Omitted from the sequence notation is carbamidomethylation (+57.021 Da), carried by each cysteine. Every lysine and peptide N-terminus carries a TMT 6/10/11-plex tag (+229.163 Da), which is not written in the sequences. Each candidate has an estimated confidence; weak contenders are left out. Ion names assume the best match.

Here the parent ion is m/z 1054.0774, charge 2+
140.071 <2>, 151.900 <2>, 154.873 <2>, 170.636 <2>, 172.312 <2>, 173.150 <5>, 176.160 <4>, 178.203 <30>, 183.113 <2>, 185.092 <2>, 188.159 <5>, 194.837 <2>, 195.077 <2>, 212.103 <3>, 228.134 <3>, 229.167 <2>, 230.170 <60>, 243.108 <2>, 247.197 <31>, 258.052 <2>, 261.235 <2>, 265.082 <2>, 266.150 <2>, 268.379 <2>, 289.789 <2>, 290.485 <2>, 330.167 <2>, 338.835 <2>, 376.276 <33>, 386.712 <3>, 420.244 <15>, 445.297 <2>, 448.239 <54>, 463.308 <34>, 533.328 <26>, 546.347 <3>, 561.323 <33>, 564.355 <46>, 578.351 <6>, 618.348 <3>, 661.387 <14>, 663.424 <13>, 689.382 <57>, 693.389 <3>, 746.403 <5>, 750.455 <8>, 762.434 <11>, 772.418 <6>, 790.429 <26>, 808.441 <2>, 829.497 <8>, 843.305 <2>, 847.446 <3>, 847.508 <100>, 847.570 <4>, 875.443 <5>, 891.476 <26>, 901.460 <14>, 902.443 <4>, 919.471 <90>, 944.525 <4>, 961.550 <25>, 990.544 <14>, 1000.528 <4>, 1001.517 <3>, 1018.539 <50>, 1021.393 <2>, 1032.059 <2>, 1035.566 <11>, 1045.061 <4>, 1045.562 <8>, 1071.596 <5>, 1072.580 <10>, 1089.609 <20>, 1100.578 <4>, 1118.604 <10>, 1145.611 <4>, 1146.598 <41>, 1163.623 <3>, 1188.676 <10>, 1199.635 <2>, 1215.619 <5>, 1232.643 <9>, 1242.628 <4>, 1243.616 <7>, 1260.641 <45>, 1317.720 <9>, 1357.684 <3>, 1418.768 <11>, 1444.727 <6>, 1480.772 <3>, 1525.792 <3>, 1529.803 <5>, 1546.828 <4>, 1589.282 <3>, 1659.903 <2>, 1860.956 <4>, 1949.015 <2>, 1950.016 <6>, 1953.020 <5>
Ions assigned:
* 376.276 = y1 +K
* 463.308 = y2 +S
* 564.355 = y3 +T
* 663.424 = y4 +V
* 750.455 = y5 +S
* 847.508 = y6 +P
* 961.550 = y7 +N
* 1089.609 = y8 +Q
* 1188.676 = y9 +V
* 1317.720 = y10 +E
* 1418.768 = y11 +T
* 1546.828 = y12 +Q
* 1659.903 = y13 +L
* 448.239 = b1 +W[+31.9898]
* 561.323 = b2 +L
* 689.382 = b3 +Q
* 790.429 = b4 +T
* 919.471 = b5 +E
* 1018.539 = b6 +V
* 1146.598 = b7 +Q
* 1260.641 = b8 +N
* 1357.684 = b9 +P
* 1444.727 = b10 +S
* 445.297 = y2-18
* 546.347 = y3-18
* 829.497 = y6-18
* 944.525 = y7-17
* 1071.596 = y8-18
* 1072.580 = y8-17
* 1529.803 = y12-17
* 772.418 = b4-18
* 901.460 = b5-18
* 902.443 = b5-17
* 1000.528 = b6-18
* 1001.517 = b6-17
* 1242.628 = b8-18
* 1243.616 = b8-17
* 1525.792 = b11-18
* 420.244 = a1
* 533.328 = a2
* 661.387 = a3
* 762.434 = a4
* 891.476 = a5
* 990.544 = a6
* 1118.604 = a7
* 1232.643 = a8
* 1045.061 = precursor-18^2+
* 1045.562 = precursor-17^2+
* 185.092 = int PS
* 212.103 = int NP
* 228.134 = int VQ
* 243.108 = int QN
* 330.167 = int TEV
* 230.170 = cleaved tag
Best candidate: W[+31.9898]LQTEVQNPSVTSK
Assignment confidence: high, 90%
Molecular formula: C87[13C]8H153N21[15N]2O30; Precursor mass error: +1.9 ppm; Share of listed intensity explained: 83%; Cleavages seen: 13 of 13; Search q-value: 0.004; Protein: Bifunctional epoxide hydrolase 2 (Ephx2, P34914); Location: 540-553; Measured neutral mass: 2106.140 Da; Stretches of unproven order: none

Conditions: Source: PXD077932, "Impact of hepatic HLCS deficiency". The sample material stems from Mus musculus. The sample: run type: fraction series; material: liver; genotype: Hlcs floxed; time: 24 h fasted; tmt mix: eGFP-injected control and iCre-injected Hlcs liver knockout; fraction: 9. The enzyme used for digestion was trypsin. Note that the data were acquired on Orbitrap Fusion Lumos with HCD fragmentation.